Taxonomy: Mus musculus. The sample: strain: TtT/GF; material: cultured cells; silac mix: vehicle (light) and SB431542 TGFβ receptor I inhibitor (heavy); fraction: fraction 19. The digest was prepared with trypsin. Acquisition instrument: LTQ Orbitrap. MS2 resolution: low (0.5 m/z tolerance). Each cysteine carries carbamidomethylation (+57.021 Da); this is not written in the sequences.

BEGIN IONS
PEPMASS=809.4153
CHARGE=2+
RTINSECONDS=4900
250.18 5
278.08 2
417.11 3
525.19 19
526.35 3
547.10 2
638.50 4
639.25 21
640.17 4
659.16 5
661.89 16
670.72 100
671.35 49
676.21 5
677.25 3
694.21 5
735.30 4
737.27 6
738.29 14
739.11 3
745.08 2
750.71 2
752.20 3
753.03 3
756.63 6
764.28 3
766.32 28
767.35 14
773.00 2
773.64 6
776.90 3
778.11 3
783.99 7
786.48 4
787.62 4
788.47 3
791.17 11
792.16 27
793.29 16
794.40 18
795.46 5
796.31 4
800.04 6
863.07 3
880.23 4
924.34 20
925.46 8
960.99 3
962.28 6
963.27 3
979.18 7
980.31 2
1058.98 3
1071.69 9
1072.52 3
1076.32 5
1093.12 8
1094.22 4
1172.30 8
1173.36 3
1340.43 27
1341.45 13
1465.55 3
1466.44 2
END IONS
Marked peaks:
525.19  y4
639.25  y5 +N
738.29  y6 +V
924.34  y7 +W
1071.69  y8 +F
1340.43  y11 +PAT
670.72  y11++
752.20  y12++ +Y
278.08  b2 +NY
547.10  b5 +PAT
694.21  b6 +F
880.23  b7 +W
979.18  b8 +V
1465.55  b12
661.89  y11-H2O++
676.21  b6-H2O
962.28  b8-NH3
1076.32  b9-NH3
526.35  y4 isotope
640.17  y5 isotope
739.11  y6 isotope
925.46  y7 isotope
963.27  b8-NH3 isotope
980.31  b8 isotope
1072.52  y8 isotope
1341.45  y11 isotope
1466.44  b12 isotope
Candidate: NYPATFWVNPQFK(+6.02), probability 0.99
Modified residues: a heavy SILAC label on K13 | Formula: C73[13C]6H106N18O19 | Monoisotopic mass: 1616.8083 Da | Error: +4.8 ppm | Backbone bonds with an ion: 8 of 12 | Neutral mass: 1616.816 Da | Order taken from the database: P3-T5, P10-F12